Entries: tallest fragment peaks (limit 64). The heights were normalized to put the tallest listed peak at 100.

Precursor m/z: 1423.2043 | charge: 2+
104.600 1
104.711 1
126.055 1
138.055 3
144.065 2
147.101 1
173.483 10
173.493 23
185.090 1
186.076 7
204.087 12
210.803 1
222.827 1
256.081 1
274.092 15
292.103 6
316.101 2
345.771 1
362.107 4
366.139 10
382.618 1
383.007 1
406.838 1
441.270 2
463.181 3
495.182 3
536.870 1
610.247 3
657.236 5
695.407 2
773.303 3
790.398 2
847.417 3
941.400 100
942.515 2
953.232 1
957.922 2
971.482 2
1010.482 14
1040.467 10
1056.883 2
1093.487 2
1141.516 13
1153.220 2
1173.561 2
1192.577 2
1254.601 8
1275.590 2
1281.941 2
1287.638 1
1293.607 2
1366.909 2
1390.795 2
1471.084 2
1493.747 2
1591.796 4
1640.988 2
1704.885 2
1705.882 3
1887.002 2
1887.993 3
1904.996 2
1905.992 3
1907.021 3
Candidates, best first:
- EIAEAYLGYPVTNAVITVPAYFNDSQ [90%]
PTMs: none
Theoretical neutral mass: 2844.3858 Da
Source protein: Heat shock 70 kDa protein 1A (HSPA1A, P0DMV8)
Protein positions: 129-154
Precursor neutral mass: 2844.394 Da
Peptide ends: one end was not made by the enzyme
Peaks accounted for:
y4	463.181
y5	610.247
y6	773.303
y8	941.400
y9	1040.467
y10	1141.516
y11	1254.601
b7	790.398
b8	847.417
b9	1010.482
b15	1591.796
b16	1704.885
b18	1904.996
b18-H2O	1887.002
b16+i	1705.882
b18-H2O+i	1887.993
b18+i	1905.992

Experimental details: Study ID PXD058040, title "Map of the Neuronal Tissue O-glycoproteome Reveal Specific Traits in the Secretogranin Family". This sample is of Homo sapiens origin. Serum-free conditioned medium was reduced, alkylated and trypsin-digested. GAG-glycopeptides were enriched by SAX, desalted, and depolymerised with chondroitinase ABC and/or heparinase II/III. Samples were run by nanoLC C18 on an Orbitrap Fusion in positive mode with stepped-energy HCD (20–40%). The sample: strain: SH-SY5Y; material: conditioned culture medium (secretome); genotype: wild type; medium: serum-free RPMI. Proteins were digested with trypsin. Precursors were fragmented using HCD; instrument: Orbitrap Fusion.